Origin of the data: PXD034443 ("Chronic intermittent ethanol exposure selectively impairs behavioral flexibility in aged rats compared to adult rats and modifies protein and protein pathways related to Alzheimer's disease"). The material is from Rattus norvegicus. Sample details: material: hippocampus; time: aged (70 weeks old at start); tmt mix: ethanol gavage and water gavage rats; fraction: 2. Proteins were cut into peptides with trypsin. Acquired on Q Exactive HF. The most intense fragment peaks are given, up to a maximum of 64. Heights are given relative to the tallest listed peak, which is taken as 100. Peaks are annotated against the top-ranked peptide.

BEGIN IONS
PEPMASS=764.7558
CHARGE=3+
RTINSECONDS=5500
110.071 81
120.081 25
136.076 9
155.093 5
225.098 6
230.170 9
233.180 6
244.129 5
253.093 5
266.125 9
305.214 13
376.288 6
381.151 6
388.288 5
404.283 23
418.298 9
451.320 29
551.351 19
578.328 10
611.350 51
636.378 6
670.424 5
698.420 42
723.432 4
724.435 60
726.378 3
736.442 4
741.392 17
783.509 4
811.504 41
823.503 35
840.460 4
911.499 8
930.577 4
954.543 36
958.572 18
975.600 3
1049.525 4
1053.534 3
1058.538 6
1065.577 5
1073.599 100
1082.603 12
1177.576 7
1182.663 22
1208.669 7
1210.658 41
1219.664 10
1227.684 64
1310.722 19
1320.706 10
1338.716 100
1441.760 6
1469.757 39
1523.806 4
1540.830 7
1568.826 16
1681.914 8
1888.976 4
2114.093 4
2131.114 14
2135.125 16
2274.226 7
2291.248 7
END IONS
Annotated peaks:
451.320,y1 +K(tmtpro)
611.350,y2 +C(cam)
724.435,y3 +L
823.503,y4 +V
954.543,y5 +M
1082.603,y6 +Q
1219.664,y7 +H
1888.976,y12
404.283,b1 +(tmtpro)-V
551.351,b2 +F
698.420,b3 +F
811.504,b4 +L
958.572,b5 +F
1073.599,b6 +D
1210.658,b7 +H
1338.716,b8 +Q
1469.757,b9 +M
1568.826,b10 +V
1681.914,b11 +L
1065.577,y6-NH3
1320.706,b8-H2O
726.378,b9-H2O++
376.288,a1
670.424,a3
783.509,a4
930.577,a5
1182.663,a7
1310.722,a8
1441.760,a9
1540.830,a10
225.098,DH-CO internal
253.093,DH internal
266.125,HQ internal
381.151,DHQ internal
110.071,imm(H)
120.081,imm(F)
305.214,cleaved tag
Hits:
1) (tmtpro)-VFFLFDHQMVLC(cam)K(tmtpro) (confident)
Chemical formula: C96[13C]14H168N20[15N]4O24S2; Mass error: -0.0 ppm; Matched intensity: 79%; Bonds covered: 12 of 12; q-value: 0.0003; Protein's organism: Rattus norvegicus; Precursor neutral mass: 2291.246 Da; Order not fixed by the main ion series: none